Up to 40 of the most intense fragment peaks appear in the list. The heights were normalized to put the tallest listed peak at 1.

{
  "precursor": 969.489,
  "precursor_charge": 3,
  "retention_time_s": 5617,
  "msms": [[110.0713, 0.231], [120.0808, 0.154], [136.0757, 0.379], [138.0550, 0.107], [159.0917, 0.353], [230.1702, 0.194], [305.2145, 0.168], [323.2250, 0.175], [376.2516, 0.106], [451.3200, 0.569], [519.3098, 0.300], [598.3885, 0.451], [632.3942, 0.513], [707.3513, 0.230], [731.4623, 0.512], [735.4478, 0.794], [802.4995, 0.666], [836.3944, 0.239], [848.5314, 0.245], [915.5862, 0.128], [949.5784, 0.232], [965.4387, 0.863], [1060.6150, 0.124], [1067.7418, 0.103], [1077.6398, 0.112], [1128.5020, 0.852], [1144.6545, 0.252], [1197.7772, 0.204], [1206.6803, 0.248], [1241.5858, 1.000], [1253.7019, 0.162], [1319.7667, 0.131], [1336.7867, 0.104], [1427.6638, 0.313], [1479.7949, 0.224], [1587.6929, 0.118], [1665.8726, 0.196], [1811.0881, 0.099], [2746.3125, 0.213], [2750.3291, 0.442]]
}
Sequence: [TMTpro]-GETDEEYLWC[Carbamidomethyl]IEQTLHFK[TMTpro] - secure, 99%
Modifications: a TMTpro tag on the N-terminus, carbamidomethylation on C10 and a TMTpro tag on K18
Chemical formula: C119[13C]14H198N26[15N]4O40S
Theoretical neutral mass: 2905.4453 Da
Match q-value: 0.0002
Protein: Adenosylhomocysteinase (Ahcy, P10760)
Protein positions: 104-121
Protein's organism: Rattus norvegicus
Fragment ions:
m/z 110.0713: Imm-H
m/z 120.0808: Imm-F
m/z 136.0757: Imm-Y
m/z 159.0917: Imm-W
m/z 305.2145: tag ion
m/z 451.3200: y1
m/z 598.3885: y2
m/z 707.3513: b4
m/z 735.4478: y3
m/z 836.3944: b5
m/z 848.5314: y4
m/z 949.5784: y5
m/z 965.4387: b6
m/z 1060.6150: y6-NH3
m/z 1077.6398: y6
m/z 1128.5020: b7
m/z 1206.6803: y7
m/z 1241.5858: b8
m/z 1319.7667: y8
m/z 1427.6638: b9
m/z 1479.7949: y9
m/z 1587.6929: b10
m/z 1665.8726: y10

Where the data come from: Origin (species): Rattus norvegicus. Experimental condition: material: hippocampus; time: young adult (8 weeks old at start); tmt mix: ethanol gavage and water gavage rats; fraction: 21. Enzyme used for proteolysis: trypsin. The spectra were recorded on Q Exactive HF.